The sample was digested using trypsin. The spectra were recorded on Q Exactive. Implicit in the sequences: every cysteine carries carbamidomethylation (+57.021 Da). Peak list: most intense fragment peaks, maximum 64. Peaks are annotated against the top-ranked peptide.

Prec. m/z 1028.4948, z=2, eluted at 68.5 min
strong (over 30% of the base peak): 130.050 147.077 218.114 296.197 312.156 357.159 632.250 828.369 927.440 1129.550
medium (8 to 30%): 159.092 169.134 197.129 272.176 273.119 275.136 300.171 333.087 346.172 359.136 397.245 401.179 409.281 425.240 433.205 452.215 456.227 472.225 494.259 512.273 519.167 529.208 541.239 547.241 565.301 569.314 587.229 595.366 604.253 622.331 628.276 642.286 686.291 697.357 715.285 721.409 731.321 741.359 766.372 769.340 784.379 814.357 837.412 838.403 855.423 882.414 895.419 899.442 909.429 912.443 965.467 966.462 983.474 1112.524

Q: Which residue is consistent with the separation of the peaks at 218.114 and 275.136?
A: Delta = 57.022; match: glycine (G) (residue mass 57.021).

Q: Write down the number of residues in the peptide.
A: 20 residues long.

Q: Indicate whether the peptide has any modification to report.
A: No reportable modification.

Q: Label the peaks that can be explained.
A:
147.08,y1
218.11,y2
275.14,y3
346.17,y4
433.21,y5
1129.55,y12
300.17,b2
632.25,b5
828.37,b7
927.44,b8
130.05,y1-NH3
1112.52,y12-NH3
909.43,b8-H2O
272.18,a2
604.25,a5
899.44,a8
273.12,internal SAN
296.20,internal PVV
312.16,internal PVD
333.09,internal GDC
357.16,internal CPV
359.14,internal WGD
425.24,internal PVDL
456.23,internal CPVV
512.27,internal PVDLS
519.17,internal WGDC
159.09,imm W

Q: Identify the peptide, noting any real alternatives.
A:
- LWGDCPVVPVDLSANSAGAQ | 0.99

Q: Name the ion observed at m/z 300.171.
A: The peak at m/z 300.171 is assigned to b2, which represents the first 2 residues (LW), charge 1+.

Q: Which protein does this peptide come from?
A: Ribosomal silencing factor RsfS (rsfS, A0A2I7W9H7), residues 131 to 150 (other genes whose proteins hold it: 1).

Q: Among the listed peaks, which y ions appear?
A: y1, y2, y3, y4, y5 and y12.